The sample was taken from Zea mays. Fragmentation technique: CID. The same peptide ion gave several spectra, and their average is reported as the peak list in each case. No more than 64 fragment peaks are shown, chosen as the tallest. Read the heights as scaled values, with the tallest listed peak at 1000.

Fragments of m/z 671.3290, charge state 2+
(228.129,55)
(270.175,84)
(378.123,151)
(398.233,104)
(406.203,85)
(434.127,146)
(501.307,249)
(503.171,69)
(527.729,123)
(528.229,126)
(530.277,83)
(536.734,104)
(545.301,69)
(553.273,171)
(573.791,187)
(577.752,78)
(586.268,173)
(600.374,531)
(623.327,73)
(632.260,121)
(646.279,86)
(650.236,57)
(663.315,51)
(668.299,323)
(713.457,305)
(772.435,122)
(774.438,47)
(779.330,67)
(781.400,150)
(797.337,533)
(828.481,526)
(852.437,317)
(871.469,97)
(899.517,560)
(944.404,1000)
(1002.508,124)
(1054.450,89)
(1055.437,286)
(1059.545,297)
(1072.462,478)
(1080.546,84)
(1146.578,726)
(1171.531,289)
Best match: AVVQFEDFQMK
Confidence: 99%
PTMs: none; Molecular formula: C61H92N14O18S; Matched intensity: 45%; Cleavages seen: 7 of 10
Peaks accounted for:
- 406.203: y3
- 553.273: y4
- 668.299: y5
- 797.337: y6
- 944.404: y7
- 1072.462: y8
- 536.734: y8++
- 1171.531: y9
- 586.268: y9++
- 270.175: b3
- 398.233: b4
- 545.301: b5
- 779.330: y6-H2O
- 1054.450: y8-H2O
- 1055.437: y8-NH3
- 527.729: y8-H2O++
- 577.752: y9-NH3++
- 228.129: int. VQ
- 528.229: y8-H2O++ 13C